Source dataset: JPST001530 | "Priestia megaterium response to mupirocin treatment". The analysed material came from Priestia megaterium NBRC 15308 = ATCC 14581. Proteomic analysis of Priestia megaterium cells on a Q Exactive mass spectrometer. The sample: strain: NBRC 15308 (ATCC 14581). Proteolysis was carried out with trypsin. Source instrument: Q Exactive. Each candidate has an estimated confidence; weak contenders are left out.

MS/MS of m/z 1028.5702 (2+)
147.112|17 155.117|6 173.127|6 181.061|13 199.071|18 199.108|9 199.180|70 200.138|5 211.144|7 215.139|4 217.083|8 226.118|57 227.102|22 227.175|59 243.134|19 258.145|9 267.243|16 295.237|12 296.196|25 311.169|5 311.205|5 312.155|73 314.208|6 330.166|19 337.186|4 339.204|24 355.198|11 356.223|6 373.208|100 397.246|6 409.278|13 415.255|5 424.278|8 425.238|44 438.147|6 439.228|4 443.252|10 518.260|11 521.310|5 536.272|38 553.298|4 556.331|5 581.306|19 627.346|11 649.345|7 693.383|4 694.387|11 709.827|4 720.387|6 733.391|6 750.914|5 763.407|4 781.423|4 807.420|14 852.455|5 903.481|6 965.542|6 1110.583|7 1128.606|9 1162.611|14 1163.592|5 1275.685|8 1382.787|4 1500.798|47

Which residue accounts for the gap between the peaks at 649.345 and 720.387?
The distance between the peaks is 71.042, which fits the residue mass of alanine (A), 71.037.

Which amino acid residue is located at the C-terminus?
K (lysine).

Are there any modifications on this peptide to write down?
None.

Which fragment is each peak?
373.208 is y3; 312.155 is IES-H2O internal; 199.180 is a2; 227.175 is b2; 226.118 is PQ internal; 1500.798 is y14; 425.238 is b4-H2O; 536.272 is y4; 339.204 is LPQ internal; 227.102 is PE internal; 243.134 is IE internal; 581.306 is PQLGGQ internal; 330.166 is IES internal; 199.071 is ES-H2O internal; 147.112 is y1; 807.420 is y7; 1162.611 is y11; 518.260 is y4-H2O; 355.198 is y3-H2O; 443.252 is b4; 258.145 is y2-H2O; 199.108 is PE-CO internal; 217.083 is ES internal; 1275.685 is y12; 211.144 is LP internal; 649.345 is y5; 903.481 is y8-NH3; 356.223 is b3; 720.387 is y6; 750.914 is y14++; 415.255 is a4; 556.331 is b5; 215.139 is IE-CO internal; 693.383 is y13-H2O++; 553.298 is y10++

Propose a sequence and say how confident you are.
  IIESLPQLGGQLSALYPEK, very high

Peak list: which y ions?
y1, y3, y4, y5, y6, y7, y10, y11, y12 and y14.

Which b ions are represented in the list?
b2, b3, b4 and b5.

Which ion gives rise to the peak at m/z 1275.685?
That peak, m/z 1275.685, is y12: the last 12 residues (LGGQLSALYPEK), charge 1+.